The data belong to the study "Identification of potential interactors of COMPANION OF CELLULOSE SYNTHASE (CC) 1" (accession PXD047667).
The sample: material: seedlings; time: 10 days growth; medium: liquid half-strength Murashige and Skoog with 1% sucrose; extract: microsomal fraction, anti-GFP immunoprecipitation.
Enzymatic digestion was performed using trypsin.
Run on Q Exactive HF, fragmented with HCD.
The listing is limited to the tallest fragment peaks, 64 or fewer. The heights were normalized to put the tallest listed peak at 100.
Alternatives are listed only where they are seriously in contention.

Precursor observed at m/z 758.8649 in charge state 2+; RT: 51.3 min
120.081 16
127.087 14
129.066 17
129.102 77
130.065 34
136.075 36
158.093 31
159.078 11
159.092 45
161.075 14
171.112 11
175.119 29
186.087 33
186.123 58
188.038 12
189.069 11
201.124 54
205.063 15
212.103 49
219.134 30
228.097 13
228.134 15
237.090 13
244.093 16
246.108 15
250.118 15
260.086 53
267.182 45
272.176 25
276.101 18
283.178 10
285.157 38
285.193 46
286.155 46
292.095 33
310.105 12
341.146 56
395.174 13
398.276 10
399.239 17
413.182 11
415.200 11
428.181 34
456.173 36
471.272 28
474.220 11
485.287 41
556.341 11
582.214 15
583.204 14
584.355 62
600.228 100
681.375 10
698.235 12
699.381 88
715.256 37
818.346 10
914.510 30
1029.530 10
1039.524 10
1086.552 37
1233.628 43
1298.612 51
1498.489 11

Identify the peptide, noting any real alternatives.
GKVWLDPNESGDIS
Posterior probability: 99%
Other contenders: none

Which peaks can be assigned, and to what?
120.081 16 n/a
127.087 14 n/a
129.066 17 n/a
129.102 77 n/a
130.065 34 n/a
136.075 36 n/a
158.093 31 n/a
159.078 11 n/a
159.092 45 imm(W)
161.075 14 n/a
171.112 11 n/a
175.119 29 n/a
186.087 33 n/a
186.123 58 b2
188.038 12 n/a
189.069 11 n/a
201.124 54 y2-H2O
205.063 15 n/a
212.103 49 n/a
219.134 30 y2
228.097 13 n/a
228.134 15 n/a
237.090 13 n/a
244.093 16 n/a
246.108 15 n/a
250.118 15 n/a
260.086 53 int. SGD
267.182 45 b3-H2O
272.176 25 n/a
276.101 18 n/a
283.178 10 n/a
285.157 38 n/a
285.193 46 b3
286.155 46 n/a
292.095 33 n/a
310.105 12 n/a
341.146 56 int. PNE
395.174 13 n/a
398.276 10 n/a
399.239 17 int. VWL
413.182 11 n/a
415.200 11 int. WLD
428.181 34 int. PNES
456.173 36 int. DPNE
471.272 28 b4
474.220 11 n/a
485.287 41 n/a
556.341 11 n/a
582.214 15 n/a
583.204 14 n/a
584.355 62 b5
600.228 100 int. PNESGD
681.375 10 b6-H2O
698.235 12 n/a
699.381 88 b6
715.256 37 n/a
818.346 10 y8
914.510 30 n/a
1029.530 10 n/a
1039.524 10 b9
1086.552 37 n/a
1233.628 43 n/a
1298.612 51 b12
1498.489 11 n/a

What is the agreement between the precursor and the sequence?
The m/z should be 758.8675 in theory, so the error is -3.5 ppm.

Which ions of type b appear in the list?
b2, b3, b4, b5, b6, b9 and b12.